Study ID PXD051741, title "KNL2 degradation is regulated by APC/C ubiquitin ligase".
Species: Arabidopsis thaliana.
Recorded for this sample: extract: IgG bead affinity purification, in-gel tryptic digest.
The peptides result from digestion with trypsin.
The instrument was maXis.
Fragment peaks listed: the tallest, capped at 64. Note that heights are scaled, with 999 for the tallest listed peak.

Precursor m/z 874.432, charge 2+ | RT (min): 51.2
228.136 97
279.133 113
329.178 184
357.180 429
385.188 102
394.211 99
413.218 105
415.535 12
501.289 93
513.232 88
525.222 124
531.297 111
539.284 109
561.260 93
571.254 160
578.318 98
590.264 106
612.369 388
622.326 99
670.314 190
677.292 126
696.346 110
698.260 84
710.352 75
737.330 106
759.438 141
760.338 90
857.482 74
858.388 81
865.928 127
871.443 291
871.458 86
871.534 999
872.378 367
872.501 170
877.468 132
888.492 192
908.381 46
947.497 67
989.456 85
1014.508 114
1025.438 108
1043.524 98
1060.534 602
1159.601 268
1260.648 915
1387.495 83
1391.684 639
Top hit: EGAVMTVN(deam)GEFPGPTIK
Estimated confidence: 0.85
Runners-up: anything else (0.15)
Chemical formula: C77H122N18O26S; Calculated monoisotopic mass: 1746.8498 Da; Precursor neutral mass: 1746.849 Da; Order taken from the database: E1-V4, N8-G9, P12-K17
Assigned peaks: 1260.65 (y12), 1391.68 (y13), 1060.53 (y10), 357.18 (b4), 612.37 (y6), 1159.60 (y11), 888.49 (y8), 670.31 (b7-H2O), 571.25 (b6-H2O), 759.44 (y7), 865.93 (p-NH3++), 696.35 (y13++), 622.33 (y12-NH3++), 1043.52 (y10-NH3), 228.14 (internal-GAV), 871.46 (y8-NH3)